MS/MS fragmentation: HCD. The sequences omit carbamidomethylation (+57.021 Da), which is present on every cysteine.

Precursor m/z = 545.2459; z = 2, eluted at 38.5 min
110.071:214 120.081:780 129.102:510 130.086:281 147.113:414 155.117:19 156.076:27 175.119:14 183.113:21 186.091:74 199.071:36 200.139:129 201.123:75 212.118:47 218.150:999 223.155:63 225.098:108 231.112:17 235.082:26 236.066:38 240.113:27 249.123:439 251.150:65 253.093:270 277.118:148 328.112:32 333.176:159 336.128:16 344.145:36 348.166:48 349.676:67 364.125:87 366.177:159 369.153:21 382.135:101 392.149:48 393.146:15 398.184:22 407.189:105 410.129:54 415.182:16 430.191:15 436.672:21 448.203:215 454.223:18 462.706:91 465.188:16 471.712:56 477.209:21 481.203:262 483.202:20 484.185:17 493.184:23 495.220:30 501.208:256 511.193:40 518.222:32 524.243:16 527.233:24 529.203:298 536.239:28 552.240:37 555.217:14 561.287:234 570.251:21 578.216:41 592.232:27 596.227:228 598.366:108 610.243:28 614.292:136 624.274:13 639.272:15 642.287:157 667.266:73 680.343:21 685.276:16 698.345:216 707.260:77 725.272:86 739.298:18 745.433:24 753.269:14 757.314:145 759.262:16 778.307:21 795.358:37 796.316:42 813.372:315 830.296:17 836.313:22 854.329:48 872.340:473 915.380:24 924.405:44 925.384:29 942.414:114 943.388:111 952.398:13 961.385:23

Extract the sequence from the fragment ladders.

A precursor at m/z 545.2459 with charge 2+ means a neutral mass of 1088.477 Da.

y series, read from the C-terminus, starting from water plus a proton (19.018):
y1 147.113: +128.095 = K
y2 218.150: +71.037 = A
y3 333.176: +115.026 = D
y4 448.203: +115.027 = D
y5 561.287: +113.084 = L/I
y6 698.345: +137.058 = H
y7 813.372: +115.027 = D
y8 942.414: +129.042 = E
From the last y ion to the whole peptide (MH+): 147.07 = F

b-ion series, N-terminus onward, starting at 1.007 (a proton):
b2 277.118: +276.111 = maybe E + F; order not shown
b3 392.149: +115.031 = D
b4 529.203: +137.054 = H
b5 642.287: +113.084 = L/I
b6 757.314: +115.027 = D
b7 872.340: +115.026 = D
Final b -> MH+ less water: 199.13 = maybe A + K; order not shown

This spectrum was matched to FEDHIDDAK, which has a computed mass of 1088.477 Da. The steps do not tell L from I, so the letters chosen there are not shown by the ladders.

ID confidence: secure, 99%
Matched peaks: 218.15 y2; 120.08 imm. F; 129.10 y1-H2O; 872.34 b7; 249.12 a2; 147.11 y1; 813.37 y7; 529.20 b4; 130.09 y1-NH3; 253.09 internal-DH; 481.20 internal-DHID; 501.21 a4; 561.29 y5; 698.35 y6; 448.20 y4; 110.07 imm. H; 366.18 internal-DHI; 333.18 y3; 642.29 b5; 277.12 b2; 757.31 b6; 614.29 a5; 200.14 y2-H2O; 942.41 y8; 225.10 internal-DH-CO; 407.19 y7(2+); 382.14 internal-EDH; 462.71 y8-H2O(2+); 364.13 internal-EDH-H2O; 201.12 y2-NH3; 349.68 y6(2+); 251.15 internal-HI; 223.16 internal-HI-CO; 471.71 y8(2+); 392.15 b3; 854.33 b7-H2O; 924.41 y8-H2O; 511.19 b4-H2O; 795.36 y7-H2O; 344.15 internal-IDD; 495.22 internal-EDHI; 536.24 prec-H2O(2+); 398.18 y7-H2O(2+); 436.67 b7(2+); 739.30 b6-H2O; 415.18 internal-IDDA; 430.19 y4-H2O; 624.27 b5-H2O